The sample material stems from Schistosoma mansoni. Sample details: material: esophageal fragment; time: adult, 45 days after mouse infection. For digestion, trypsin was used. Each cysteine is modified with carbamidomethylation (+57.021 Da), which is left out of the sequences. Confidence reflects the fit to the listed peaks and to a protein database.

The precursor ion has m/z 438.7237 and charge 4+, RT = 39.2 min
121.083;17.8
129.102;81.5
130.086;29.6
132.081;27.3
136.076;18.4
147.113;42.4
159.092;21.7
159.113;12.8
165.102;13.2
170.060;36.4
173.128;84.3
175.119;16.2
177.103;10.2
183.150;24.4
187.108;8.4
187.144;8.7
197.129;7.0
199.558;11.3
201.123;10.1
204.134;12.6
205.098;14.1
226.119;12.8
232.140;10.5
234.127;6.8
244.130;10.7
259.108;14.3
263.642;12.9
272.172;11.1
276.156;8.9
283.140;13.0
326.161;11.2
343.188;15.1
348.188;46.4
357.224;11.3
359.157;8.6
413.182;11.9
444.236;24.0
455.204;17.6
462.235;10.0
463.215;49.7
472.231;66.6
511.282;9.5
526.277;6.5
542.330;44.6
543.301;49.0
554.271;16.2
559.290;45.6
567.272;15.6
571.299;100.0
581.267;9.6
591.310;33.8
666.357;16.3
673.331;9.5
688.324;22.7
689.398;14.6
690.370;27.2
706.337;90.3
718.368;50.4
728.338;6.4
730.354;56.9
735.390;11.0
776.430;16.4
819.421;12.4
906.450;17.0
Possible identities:
1. WREVFQSIDKDGSGK - almost certain, 99%
Molecular formula: C77H118N22O25; Theoretical neutral mass: 1750.8638 Da; Backbone bonds with an ion: 12 of 14; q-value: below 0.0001; Measured neutral mass: 1750.866 Da; Order not fixed by the main ion series: W1-R2, G12-S13
Peaks accounted for: [(147.11, "y(1)"), (204.13, "y(2)"), (348.19, "y(4)"), (463.22, "y(5)"), (591.31, "y(6)"), (706.34, "y(7)"), (819.42, "y(8)"), (906.45, "y(9)"), (343.19, "b(2)"), (472.23, "b(3)"), (571.30, "b(4)"), (718.37, "b(5)"), (129.10, "y(1)-H2O"), (130.09, "y(1)-NH3"), (187.11, "y(2)-NH3"), (688.32, "y(7)-H2O"), (326.16, "b(2)-NH3"), (455.20, "b(3)-NH3"), (554.27, "b(4)-NH3"), (444.24, "a(3)"), (543.30, "a(4)"), (690.37, "a(5)"), (173.13, "SI-CO internal"), (201.12, "SI internal"), (244.13, "DK internal"), (359.16, "DKD internal"), (462.24, "VFQS internal"), (159.09, "W immonium")]